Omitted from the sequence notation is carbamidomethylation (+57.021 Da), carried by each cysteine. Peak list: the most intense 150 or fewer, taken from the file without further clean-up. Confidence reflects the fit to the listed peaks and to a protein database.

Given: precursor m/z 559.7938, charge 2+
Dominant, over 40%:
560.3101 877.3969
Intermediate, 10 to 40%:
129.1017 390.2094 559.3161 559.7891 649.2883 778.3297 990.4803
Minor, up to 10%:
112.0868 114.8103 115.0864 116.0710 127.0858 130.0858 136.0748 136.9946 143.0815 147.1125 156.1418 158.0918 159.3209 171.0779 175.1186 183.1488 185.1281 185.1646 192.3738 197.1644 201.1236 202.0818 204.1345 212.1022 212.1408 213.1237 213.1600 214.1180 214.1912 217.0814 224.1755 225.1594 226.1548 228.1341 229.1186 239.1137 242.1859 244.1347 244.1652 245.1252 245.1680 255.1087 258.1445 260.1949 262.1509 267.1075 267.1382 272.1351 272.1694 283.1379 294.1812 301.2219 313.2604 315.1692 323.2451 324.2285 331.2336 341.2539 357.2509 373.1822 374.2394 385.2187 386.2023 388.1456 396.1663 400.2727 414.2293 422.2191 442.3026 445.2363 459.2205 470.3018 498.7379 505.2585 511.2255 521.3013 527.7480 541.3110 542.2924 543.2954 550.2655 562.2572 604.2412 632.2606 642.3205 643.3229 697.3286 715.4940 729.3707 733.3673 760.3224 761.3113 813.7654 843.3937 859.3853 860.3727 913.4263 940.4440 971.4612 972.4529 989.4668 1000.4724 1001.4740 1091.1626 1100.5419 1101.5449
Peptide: KIVESGDQSR 99%
Mods: none
Formula: C45H79N15O18
Precursor neutral mass: 1117.573 Da
Annotation: 112.0868 immonium R-NH3, 158.0918 y1-NH3, 175.1186 y1, 185.1646 IV-CO internal, 201.1236 VE-CO internal, 213.1600 IV internal, 214.1912 a2, 217.0814 ES internal, 224.1755 b2-H2O, 225.1594 b2-NH3, 229.1186 VE internal, 242.1859 b2, 245.1252 y2-NH3, 262.1509 y2, 313.2604 a3, 323.2451 b3-H2O, 324.2285 b3-NH3, 341.2539 b3, 373.1822 y3-NH3, 388.1456 SGDQ internal, 390.2094 y3, 559.7891 p 2+, 562.2572 y5, 632.2606 y6-NH3, 649.2883 y6, 729.3707 b7, 760.3224 y7-H2O, 761.3113 y7-NH3, 778.3297 y7, 859.3853 y8-H2O, 860.3727 y8-NH3, 877.3969 y8, 990.4803 y9

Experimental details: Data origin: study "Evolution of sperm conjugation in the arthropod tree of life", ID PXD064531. Sample details: organism: Cuerna striata; material: spermatostyles (pooled from several males); extract: SDS-PAGE gel slice, in-gel tryptic digest; fraction: gel slice 2. The protease here was trypsin. Run on Orbitrap Fusion Lumos.